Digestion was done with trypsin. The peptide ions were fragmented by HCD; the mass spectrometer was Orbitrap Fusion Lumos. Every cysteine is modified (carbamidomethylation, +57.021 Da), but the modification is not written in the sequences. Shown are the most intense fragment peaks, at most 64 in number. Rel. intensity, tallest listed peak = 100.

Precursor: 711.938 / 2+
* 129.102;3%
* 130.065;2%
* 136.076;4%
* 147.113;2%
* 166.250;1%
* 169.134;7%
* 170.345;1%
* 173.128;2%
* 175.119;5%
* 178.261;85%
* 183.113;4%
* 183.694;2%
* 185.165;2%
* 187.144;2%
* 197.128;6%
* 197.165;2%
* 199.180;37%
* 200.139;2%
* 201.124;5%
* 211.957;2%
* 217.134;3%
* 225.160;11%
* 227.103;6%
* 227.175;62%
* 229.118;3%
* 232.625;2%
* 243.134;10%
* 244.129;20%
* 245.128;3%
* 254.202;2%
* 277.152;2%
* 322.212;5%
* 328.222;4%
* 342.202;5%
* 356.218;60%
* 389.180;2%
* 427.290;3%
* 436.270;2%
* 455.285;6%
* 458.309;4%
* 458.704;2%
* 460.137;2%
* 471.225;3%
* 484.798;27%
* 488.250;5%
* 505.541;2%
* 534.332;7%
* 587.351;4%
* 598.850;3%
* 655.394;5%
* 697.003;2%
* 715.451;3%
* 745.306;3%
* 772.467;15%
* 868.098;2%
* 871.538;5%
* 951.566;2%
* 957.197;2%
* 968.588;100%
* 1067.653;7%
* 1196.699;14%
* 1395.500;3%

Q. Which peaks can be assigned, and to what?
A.
175.119  y1
458.309  y4
587.351  y5
715.451  y6
772.467  y7
871.538  y8
436.270  y8++
968.588  y9
484.798  y9++
1067.653  y10
534.332  y10++
1196.699  y11
598.850  y11++
655.394  y12++
227.175  b2
356.218  b3
455.285  b4
951.566  y9-NH3
199.180  a2
328.222  a3
427.290  a4
169.134  internal-VP-CO
197.128  internal-VP
201.124  internal-EV-CO
229.118  internal-EV
243.134  internal-LE
342.202  internal-LEV

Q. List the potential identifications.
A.
1) ILEVPVGKELLGR | 99%

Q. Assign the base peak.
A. It is y9 at m/z 968.588: the last 9 residues (PVGKELLGR), charge 1+.

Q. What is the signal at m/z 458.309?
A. Identity of m/z 458.309: y4 - the last 4 residues (LLGR), charge 1+.